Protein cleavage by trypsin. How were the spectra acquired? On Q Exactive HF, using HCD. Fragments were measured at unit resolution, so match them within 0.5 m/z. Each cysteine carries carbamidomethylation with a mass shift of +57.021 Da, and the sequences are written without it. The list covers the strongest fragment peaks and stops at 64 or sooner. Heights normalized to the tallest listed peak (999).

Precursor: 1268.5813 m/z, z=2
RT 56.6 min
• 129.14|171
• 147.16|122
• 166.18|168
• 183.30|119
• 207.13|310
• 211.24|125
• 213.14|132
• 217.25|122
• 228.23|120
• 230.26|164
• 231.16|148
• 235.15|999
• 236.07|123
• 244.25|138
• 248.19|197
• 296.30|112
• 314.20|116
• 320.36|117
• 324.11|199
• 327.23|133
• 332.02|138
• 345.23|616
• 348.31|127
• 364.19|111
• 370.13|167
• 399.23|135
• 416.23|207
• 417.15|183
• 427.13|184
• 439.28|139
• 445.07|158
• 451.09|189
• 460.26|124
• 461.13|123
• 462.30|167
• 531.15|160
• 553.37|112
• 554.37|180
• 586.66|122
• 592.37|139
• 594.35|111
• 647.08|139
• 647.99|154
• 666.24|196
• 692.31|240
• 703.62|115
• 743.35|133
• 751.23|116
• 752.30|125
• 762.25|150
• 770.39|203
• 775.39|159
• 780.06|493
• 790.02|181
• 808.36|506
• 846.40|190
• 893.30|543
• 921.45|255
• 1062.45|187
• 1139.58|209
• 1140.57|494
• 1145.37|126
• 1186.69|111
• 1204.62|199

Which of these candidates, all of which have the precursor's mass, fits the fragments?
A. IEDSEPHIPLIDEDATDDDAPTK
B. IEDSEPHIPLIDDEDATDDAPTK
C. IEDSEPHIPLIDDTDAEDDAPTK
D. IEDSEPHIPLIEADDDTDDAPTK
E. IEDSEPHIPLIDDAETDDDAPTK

Option C.

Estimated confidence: 99%
What each peak is:
y3+ 345.23
b7+ 808.36
b8+ 921.45
y4+ 416.23
y2+ 248.19
y8+ 846.40
y10+ 1062.45
b4-H2O+ 427.13
y1-H2O+ 129.14
y5+ 531.15
y7+ 775.39
b4+ 445.07
y4-NH3+ 399.23
y3-H2O+ 327.23
y1+ 147.16
y13++ 703.62